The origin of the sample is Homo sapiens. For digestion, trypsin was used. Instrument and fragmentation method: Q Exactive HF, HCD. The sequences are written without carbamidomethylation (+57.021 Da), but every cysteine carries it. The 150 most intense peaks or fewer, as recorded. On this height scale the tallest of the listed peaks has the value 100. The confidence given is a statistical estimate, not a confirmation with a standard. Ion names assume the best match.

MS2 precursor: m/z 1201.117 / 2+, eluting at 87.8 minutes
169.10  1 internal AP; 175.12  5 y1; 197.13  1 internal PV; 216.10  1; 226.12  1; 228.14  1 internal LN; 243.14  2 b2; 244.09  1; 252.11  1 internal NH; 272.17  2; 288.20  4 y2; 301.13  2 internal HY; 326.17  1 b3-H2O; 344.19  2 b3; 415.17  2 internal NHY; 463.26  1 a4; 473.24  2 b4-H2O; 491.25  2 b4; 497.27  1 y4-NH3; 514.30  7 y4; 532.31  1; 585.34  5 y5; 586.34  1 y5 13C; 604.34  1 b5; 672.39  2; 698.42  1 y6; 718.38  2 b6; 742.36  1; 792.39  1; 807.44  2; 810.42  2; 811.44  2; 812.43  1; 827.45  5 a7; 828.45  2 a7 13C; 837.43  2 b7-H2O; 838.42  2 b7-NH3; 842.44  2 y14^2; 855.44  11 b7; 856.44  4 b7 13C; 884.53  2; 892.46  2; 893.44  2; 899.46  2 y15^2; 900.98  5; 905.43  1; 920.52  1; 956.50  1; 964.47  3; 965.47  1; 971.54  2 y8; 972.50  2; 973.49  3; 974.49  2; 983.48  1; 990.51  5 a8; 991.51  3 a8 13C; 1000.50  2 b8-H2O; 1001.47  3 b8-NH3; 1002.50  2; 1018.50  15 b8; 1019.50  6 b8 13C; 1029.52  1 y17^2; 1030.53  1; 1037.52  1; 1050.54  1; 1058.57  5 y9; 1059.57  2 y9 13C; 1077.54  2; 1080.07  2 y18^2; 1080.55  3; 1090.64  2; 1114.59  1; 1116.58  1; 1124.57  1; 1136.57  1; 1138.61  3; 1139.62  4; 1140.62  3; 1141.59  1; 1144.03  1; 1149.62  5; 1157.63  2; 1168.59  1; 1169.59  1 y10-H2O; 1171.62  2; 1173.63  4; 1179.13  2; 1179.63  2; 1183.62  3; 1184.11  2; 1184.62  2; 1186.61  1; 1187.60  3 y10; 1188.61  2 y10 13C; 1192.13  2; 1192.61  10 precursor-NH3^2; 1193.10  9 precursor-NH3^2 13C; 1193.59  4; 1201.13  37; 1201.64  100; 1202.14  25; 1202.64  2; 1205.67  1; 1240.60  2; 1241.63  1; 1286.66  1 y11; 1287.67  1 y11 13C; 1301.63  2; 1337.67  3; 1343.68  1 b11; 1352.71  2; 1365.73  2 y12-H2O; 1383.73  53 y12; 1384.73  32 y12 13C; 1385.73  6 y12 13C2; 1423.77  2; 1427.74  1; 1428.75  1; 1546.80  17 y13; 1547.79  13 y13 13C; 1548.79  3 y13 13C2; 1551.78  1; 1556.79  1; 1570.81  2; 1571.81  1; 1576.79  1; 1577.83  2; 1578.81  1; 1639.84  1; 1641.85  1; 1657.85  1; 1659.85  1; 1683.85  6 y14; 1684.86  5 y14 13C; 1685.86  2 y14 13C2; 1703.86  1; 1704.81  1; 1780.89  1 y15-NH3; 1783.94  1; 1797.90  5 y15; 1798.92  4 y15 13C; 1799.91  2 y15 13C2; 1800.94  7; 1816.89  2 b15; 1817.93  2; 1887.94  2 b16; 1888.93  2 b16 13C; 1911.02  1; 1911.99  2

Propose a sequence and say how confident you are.
* IETFLNHYPVESSWIAPELR (0.99)

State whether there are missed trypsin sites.
Missed sites: 0.

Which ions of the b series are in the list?
b2, b3, b4, b5, b6, b7, b8, b11, b15 and b16.

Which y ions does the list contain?
y1, y2, y4, y5, y6, y8, y9, y10, y11, y12, y13, y14, y15, y17 and y18.

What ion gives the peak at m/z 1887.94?
m/z 1887.94 is b16: the first 16 residues (IETFLNHYPVESSWIA), charge 1+.